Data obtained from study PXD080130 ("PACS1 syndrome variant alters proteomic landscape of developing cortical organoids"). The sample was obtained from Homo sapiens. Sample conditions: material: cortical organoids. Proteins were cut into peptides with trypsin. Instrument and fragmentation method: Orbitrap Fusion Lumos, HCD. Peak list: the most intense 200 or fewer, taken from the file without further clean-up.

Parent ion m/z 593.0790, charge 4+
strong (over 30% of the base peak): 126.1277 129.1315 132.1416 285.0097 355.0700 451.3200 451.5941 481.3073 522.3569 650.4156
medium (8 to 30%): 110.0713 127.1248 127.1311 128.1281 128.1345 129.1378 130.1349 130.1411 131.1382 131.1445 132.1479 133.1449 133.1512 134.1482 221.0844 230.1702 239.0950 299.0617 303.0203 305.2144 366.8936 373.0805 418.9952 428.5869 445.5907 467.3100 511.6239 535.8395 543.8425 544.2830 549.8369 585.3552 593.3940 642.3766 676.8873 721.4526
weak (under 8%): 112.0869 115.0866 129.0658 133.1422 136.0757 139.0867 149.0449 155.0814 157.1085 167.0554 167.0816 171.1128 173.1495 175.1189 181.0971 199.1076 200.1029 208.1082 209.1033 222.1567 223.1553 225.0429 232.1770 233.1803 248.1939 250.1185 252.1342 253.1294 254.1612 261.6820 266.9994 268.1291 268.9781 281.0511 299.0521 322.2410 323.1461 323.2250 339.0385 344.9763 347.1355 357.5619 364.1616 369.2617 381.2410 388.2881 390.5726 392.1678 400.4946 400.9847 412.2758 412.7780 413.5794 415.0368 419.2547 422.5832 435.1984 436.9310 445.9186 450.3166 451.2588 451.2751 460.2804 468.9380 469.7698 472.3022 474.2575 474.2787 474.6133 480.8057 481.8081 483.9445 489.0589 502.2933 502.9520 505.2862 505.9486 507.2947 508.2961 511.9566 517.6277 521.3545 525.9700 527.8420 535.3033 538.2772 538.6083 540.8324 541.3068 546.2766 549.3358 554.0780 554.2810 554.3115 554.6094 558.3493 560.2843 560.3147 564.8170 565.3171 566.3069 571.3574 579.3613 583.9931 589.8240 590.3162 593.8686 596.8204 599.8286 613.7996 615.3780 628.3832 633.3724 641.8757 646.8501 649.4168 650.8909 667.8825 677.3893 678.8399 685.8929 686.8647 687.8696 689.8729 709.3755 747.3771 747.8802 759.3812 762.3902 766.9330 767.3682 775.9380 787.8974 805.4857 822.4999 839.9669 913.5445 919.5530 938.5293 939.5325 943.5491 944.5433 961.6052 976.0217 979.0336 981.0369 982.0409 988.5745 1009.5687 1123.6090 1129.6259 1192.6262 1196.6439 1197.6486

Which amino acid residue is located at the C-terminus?
K = lysine.

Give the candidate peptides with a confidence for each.
[TMTpro]-K[TMTpro]SHHANS[Phospho]PTAGAAK[TMTpro] - 0.99

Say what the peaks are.
reporter 126.13, b3^2 481.31, reporter 132.14, y4 650.42, reporter 129.13, y1 451.32, y2 522.36, reporter 133.14, reporter 128.13, reporter 130.14, reporter 132.15, reporter 131.14, reporter 127.13, reporter 130.13, b4^2 549.84, reporter 128.13, reporter 131.14, y5 721.45, b7-H3PO4^2 676.89, reporter 129.14, b6^2 642.38, imm(H) 110.07, reporter 133.15, reporter 134.15, b6^3 428.59, b5^2 585.36, reporter 127.12, intact tag 305.21, b4^3 366.89, y7 919.55, b5^3 390.57, y6 822.50, b3 961.61, b2^2 412.78, b1^2 369.26, y7^2 460.28, int. AGA 200.10, b3-H2O^2 472.30, b11-H3PO4^2 839.97, y8-H3PO4 988.57, reporter 133.14, y2^2 261.68, b4-H2O^2 540.83, b3^2+i 481.81, b6-H2O^2 633.37, int. HAN 323.15, b9-H3PO4^2 775.94, b7-H3PO4^2+i 677.39, y7-H2O^2 451.28

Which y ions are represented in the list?
y1, y2, y4, y5, y6 and y7.

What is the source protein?
Microtubule-associated protein RP/EB family member 2 (MAPRE2, Q15555), residues 194 to 207.